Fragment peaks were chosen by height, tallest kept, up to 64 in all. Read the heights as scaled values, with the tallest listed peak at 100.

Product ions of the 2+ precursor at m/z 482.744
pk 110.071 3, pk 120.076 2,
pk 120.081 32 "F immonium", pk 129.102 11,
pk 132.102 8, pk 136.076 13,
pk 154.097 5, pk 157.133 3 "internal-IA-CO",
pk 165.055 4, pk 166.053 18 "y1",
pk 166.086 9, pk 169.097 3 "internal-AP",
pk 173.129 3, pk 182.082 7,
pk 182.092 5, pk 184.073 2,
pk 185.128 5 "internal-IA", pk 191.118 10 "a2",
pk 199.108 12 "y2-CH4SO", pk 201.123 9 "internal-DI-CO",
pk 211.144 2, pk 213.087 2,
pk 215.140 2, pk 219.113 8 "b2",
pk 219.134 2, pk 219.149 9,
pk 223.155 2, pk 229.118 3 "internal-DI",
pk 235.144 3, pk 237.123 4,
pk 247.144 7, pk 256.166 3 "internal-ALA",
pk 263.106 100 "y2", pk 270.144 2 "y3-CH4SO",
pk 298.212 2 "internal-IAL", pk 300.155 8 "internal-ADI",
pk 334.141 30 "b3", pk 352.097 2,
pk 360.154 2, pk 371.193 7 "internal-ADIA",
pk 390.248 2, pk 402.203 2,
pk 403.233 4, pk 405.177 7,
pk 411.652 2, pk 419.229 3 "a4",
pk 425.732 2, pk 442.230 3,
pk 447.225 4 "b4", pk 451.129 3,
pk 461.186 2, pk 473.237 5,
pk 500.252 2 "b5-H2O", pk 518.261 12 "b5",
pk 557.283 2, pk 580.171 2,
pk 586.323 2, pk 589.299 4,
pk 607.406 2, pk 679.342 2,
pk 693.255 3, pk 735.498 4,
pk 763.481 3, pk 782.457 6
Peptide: FADIALAPM(ox)
Estimated probability: 0.98
Elemental formula: C44H69N9O13S; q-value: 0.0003; Protein: Solute carrier family 25 member 3 (SLC25A3, Q00325); Residues: 175-183; Species: Homo sapiens

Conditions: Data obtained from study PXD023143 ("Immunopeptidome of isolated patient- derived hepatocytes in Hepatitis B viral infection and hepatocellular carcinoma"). Organism(s): Homo sapiens. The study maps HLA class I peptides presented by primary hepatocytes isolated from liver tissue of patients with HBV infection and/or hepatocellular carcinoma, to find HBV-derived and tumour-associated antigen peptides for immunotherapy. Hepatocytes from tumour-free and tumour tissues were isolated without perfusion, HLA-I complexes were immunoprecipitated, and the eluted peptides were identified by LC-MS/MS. Recorded for this sample: extract: HLA-I bound peptides (immunoprecipitation). Keep in mind that nobody digested this sample with a protease before measuring it. Run on Orbitrap Fusion Lumos, fragmented with HCD.